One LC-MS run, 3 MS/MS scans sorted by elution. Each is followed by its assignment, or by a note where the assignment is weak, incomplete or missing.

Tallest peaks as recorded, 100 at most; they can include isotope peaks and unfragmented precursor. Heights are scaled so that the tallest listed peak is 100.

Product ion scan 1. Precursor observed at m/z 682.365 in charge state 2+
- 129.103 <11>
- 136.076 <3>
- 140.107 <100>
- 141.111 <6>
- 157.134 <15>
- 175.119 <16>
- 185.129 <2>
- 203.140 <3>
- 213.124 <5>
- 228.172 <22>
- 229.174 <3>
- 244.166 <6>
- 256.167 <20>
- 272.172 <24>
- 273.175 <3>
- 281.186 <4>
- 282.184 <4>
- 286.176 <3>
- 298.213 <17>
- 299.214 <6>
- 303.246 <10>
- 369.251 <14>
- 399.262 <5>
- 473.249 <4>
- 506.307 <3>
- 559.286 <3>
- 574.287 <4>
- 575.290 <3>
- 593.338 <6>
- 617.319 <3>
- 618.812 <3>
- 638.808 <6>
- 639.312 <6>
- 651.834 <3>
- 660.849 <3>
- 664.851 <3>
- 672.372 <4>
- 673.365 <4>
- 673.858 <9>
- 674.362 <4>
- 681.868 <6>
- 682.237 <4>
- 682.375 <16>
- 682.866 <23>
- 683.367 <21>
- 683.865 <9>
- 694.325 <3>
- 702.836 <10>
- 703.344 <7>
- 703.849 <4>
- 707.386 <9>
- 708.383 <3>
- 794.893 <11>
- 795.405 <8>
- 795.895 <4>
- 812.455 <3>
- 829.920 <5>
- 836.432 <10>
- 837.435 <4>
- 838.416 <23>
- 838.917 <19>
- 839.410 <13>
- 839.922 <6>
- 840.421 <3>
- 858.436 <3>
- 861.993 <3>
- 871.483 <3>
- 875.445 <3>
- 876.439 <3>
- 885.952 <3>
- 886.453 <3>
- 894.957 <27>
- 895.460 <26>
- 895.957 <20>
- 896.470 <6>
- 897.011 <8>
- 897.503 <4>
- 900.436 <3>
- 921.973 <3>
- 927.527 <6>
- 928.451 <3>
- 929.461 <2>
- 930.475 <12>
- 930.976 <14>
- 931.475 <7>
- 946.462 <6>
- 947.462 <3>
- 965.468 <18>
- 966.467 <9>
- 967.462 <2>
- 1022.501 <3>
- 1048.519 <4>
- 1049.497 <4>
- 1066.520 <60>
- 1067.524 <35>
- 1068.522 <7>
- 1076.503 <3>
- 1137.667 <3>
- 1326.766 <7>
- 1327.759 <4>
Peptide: LK(prop)TEENSFK(prop)R
Conf.: highly likely
Other possibilities: none in contention
Chemical formula: C60H98N16O20; Precursor neutral mass: 1362.715 Da
Peak labels: 175.119 y1+ | 281.186 b2-NH3+ | 298.213 b2+ | 299.214 b2+ isotope | 399.262 b3+ | 506.307 y3+ | 593.338 y4+ | 617.319 y9-NH3++ | 673.365 parent-H2O++ | 673.858 parent-NH3++ | 674.362 parent-NH3++ isotope | 707.386 y5+ | 708.383 y5+ isotope | 836.432 y6+ | 837.435 y6+ isotope | 858.436 b7+ | 965.468 y7+ | 966.467 y7+ isotope | 967.462 y7+ 2nd isotope | 1048.519 y8-H2O+ | 1049.497 y8-NH3+ | 1066.520 y8+ | 1067.524 y8+ isotope | 1068.522 y8+ 2nd isotope

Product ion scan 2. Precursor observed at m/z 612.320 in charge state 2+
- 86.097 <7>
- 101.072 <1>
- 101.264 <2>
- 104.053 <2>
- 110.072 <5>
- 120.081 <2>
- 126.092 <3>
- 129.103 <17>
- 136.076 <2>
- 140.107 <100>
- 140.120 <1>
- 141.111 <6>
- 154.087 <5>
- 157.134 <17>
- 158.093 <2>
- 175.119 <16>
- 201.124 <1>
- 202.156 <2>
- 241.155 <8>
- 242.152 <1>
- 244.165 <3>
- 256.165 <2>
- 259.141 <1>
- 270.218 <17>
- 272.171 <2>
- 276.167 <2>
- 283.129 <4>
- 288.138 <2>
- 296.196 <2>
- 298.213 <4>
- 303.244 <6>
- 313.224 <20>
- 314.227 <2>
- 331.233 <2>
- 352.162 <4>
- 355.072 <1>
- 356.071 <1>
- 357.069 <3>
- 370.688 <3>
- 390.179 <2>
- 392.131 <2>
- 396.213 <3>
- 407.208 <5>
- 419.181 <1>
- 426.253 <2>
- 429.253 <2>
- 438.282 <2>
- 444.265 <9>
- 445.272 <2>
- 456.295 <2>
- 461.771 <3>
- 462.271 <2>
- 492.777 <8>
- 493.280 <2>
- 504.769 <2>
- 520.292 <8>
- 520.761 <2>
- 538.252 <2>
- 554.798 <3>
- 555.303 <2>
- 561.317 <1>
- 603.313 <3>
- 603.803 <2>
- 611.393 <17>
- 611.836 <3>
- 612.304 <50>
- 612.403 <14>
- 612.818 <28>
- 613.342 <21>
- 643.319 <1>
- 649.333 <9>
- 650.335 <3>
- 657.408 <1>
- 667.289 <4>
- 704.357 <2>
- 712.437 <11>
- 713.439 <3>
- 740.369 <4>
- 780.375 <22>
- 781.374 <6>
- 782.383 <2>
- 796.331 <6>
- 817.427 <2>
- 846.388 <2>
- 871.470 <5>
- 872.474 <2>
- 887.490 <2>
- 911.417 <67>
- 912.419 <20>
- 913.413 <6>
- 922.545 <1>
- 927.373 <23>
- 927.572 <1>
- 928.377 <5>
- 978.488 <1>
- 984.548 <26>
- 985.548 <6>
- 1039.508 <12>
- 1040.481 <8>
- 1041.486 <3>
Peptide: K(prop)KMMEIMTR
Conf.: more likely than not
Other possibilities: (prop)-KKMMEIMTR (less likely); KK(prop)MMEIMTR (less likely)
Precursor neutral mass: 1222.625 Da
Peak labels for the leading candidate: 86.097 immonium L/I | 104.053 immonium M | 157.134 a1+ | 158.093 y1-NH3+ | 175.119 y1+ | 259.141 y2-NH3+ | 276.167 y2+ | 296.196 b2-NH3+ | 313.224 b2+ | 314.227 b2+ isotope | 390.179 y3-NH3+ | 392.131 int. MME | 407.208 y3+ | 426.253 b3-H2O+ | 444.265 b3+ | 445.272 b3+ isotope | 520.292 y4+ | 603.313 parent-H2O++ | 603.803 parent-NH3++ | 649.333 y5+ | 650.335 y5+ isotope | 780.375 y6+ | 781.374 y6+ isotope | 782.383 y6+ 2nd isotope | 817.427 b6+ | 911.417 y7+ | 912.419 y7+ isotope | 1039.508 y8+

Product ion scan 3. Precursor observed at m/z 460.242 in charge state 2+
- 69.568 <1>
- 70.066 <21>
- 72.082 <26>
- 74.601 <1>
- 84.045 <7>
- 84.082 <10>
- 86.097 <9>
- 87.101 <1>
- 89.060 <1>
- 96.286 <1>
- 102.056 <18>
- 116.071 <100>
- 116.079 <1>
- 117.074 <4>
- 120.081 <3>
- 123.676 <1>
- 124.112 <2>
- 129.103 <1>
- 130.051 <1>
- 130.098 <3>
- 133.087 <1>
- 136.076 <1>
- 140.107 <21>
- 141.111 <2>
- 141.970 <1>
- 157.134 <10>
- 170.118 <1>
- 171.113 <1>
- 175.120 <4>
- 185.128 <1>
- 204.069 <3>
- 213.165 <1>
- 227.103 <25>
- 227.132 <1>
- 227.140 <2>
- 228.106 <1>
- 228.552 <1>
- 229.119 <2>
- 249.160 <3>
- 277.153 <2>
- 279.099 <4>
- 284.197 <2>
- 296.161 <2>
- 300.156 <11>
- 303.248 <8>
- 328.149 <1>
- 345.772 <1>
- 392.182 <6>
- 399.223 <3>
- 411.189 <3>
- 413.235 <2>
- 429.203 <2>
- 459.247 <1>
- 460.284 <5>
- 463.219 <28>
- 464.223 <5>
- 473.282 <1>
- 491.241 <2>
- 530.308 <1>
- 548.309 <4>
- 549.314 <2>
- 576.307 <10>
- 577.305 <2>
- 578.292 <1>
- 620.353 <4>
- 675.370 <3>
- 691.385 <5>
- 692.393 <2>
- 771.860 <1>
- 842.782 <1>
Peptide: K(prop)DYLVEP
Conf.: more likely than not
Other possibilities: (prop)-KDYLVEP (less likely)
Precursor neutral mass: 918.469 Da
Peak labels for the leading candidate: 70.066 immonium P | 72.082 immonium V | 84.045 immonium E-H2O | 86.097 immonium L/I | 87.101 immonium L/I isotope | 102.056 immonium E | 116.071 y1+ | 117.074 y1+ isotope | 136.076 immonium Y | 157.134 a1+ | 227.103 y2-H2O+ | 228.106 y2-H2O+ isotope | 229.119 int. VE | 249.160 int. YL-CO | 277.153 int. YL | 279.099 int. DY | 300.156 b2+ | 392.182 int. DYL | 463.219 b3+ | 464.223 b3+ isotope | 548.309 a4+ | 549.314 a4+ isotope | 576.307 b4+ | 577.305 b4+ isotope | 675.370 b5+

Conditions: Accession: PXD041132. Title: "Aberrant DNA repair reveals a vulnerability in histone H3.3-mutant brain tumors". The sample was sourced from Homo sapiens. Total extracts run on SDS-PAGE; histone and SNAP-H3.3 bands excised, propionylated, trypsin digested, C8 StageTip cleaned; C18 nanoLC 50-min gradient, Q Exactive HF DDA top10. Sample details: strain: U2OS; material: cells (histone gel bands from total extract). The proteins were cleaved with trypsin. Data were collected with HCD fragmentation on Q Exactive HF.